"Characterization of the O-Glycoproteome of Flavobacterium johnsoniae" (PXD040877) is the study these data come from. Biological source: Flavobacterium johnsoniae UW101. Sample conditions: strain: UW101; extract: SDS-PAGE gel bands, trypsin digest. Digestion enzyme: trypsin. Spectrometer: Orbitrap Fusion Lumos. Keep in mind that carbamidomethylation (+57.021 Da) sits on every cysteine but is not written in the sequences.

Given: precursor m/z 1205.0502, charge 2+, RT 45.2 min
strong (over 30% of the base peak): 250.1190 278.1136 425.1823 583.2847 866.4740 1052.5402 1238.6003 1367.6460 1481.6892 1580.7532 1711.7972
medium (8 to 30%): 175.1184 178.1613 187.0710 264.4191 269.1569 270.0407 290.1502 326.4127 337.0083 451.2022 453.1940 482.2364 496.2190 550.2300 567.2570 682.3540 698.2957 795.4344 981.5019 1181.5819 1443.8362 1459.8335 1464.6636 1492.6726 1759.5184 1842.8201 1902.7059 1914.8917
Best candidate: NYFAAMMVNEGEADALVTGYSR
Conf.: secure, 99%
Elemental formula: C104H157N27O35S2; Calculated monoisotopic mass: 2408.0777 Da; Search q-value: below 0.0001; Precursor neutral mass: 2408.086 Da; Order not shown by the fragments: N1-Y2, G19-S21
Annotation:
- 175.12: y1
- 187.07: internal EG
- 250.12: a2
- 278.11: b2
- 290.15: internal FAA
- 425.18: b3
- 482.24: y4
- 496.22: b4
- 550.23: b5-NH3
- 567.26: b5
- 583.28: y5
- 682.35: y6
- 698.30: b6
- 795.43: y7
- 866.47: y8
- 981.50: y9
- 1052.54: y10
- 1181.58: y11
- 1238.60: y12
- 1367.65: y13
- 1464.66: y14-NH3
- 1481.69: y14
- 1580.75: y15
- 1711.80: y16